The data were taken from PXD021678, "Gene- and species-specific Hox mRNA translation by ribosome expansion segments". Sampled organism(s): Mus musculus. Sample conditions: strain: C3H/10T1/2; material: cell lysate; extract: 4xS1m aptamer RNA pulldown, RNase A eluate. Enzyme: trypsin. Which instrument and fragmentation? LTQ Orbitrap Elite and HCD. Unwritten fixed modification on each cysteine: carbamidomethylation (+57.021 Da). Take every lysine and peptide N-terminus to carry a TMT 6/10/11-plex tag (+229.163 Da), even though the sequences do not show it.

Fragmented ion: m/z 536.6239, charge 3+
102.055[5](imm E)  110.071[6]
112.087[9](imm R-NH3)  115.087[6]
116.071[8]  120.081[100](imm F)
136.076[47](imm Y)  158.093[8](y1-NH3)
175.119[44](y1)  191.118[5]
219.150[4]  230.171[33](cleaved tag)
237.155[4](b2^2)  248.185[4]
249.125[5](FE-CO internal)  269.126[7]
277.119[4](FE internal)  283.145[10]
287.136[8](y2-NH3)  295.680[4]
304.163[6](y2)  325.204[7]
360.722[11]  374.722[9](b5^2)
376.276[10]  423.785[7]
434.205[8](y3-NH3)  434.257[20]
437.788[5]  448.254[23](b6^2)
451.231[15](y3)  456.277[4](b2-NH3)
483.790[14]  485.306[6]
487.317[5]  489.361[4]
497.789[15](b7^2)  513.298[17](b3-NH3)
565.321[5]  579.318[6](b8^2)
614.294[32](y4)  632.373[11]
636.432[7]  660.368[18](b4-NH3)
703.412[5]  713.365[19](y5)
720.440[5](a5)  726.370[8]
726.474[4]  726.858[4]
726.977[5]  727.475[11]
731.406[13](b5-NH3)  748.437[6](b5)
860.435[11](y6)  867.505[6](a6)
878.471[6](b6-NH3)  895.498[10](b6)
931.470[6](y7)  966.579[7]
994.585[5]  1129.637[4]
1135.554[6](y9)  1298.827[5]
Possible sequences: {"SRGFAFVYFER": "almost certain, 99%"}
Mods: only the fixed ones
Chemical formula: C74[13C]4H111N18[15N]O18
Calculated mass: 1606.8459 Da
Backbone bonds with an ion: 8 of 10
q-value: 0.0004
Species: Mus musculus
Neutral mass: 1606.850 Da
Order not shown by the fragments: S1-R2, G3-F4